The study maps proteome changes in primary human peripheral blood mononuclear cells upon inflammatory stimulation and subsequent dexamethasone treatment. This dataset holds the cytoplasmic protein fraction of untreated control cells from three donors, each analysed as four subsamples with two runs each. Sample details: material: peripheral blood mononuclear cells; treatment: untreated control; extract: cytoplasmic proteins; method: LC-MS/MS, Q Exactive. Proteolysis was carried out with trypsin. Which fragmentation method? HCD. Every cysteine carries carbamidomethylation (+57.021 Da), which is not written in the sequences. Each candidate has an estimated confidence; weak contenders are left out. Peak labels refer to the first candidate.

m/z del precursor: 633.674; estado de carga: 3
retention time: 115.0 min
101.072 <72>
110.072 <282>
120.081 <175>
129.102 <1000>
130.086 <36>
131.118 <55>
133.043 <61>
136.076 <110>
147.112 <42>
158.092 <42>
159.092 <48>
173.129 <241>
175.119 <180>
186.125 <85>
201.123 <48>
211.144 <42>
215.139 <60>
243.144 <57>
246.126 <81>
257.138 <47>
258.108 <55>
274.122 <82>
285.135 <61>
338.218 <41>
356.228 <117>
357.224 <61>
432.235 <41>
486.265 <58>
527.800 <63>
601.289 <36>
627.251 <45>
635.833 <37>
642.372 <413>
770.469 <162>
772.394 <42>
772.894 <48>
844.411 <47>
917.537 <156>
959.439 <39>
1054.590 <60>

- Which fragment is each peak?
  H immonium 110.072, F immonium 120.081, C(cam) immonium 133.043, y1-NH3 158.092, W immonium 159.092, y1 175.119, int. GK 186.125, int. PL 211.144, int. LT 215.139, b3 243.144, int. IC-CO 246.126, int. HF-CO 257.138, int. IC 274.122, int. HF 285.135, b4-H2O 338.218, b4 356.228, y3 432.235, y8++ 527.800, y10++ 635.833, y5 642.372, y6 770.469, y12++ 772.394, y12++ isotope 772.894, y7 917.537, y8 1054.590

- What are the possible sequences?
  1. GGKICLTDHFKPLWAR | 99%

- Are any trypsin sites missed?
  Missed sites: 1, after K3.

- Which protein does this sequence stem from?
  Ubiquitin-fold modifier-conjugating enzyme 1 (UFC1, Q9Y3C8), residues 112 to 127.